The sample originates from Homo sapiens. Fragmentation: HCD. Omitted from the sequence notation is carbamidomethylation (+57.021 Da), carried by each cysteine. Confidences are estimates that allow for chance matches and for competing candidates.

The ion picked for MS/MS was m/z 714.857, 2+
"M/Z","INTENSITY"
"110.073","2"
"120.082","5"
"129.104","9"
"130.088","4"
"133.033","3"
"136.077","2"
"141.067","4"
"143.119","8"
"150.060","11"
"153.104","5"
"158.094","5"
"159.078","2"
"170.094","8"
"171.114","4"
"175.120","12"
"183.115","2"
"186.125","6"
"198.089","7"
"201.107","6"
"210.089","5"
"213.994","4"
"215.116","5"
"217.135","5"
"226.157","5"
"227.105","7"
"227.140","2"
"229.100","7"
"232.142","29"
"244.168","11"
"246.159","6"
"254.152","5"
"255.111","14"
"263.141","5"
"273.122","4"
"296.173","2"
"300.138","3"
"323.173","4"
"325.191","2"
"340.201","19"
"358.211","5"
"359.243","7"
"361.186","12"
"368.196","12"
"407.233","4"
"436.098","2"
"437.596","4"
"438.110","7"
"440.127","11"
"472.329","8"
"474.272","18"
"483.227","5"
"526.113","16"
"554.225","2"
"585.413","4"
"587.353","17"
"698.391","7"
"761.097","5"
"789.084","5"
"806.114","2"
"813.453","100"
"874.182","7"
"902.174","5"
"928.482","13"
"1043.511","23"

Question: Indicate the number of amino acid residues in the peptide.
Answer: Its length is 14 residues.

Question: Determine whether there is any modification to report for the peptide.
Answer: No, none.

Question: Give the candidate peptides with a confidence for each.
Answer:
1. GGTGLDDPEILEGR	near certain, 99%

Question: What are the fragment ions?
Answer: 141.067 int. GT-H2O; 143.119 int. GL-CO; 158.094 y1-NH3; 159.078 int. GT; 171.114 int. GL; 175.120 y1; 198.089 b3-H2O; 215.116 y2-NH3; 227.105 int. PE; 232.142 y2; 255.111 b4-H2O; 273.122 b4; 361.186 y3; 368.196 b5-H2O; 407.233 y7²⁺; 474.272 y4; 483.227 b6-H2O; 587.353 y5; 698.391 y6-H2O; 813.453 y7; 928.482 y8; 1043.511 y9

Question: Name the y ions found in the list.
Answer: y1, y2, y3, y4, y5, y7, y8 and y9.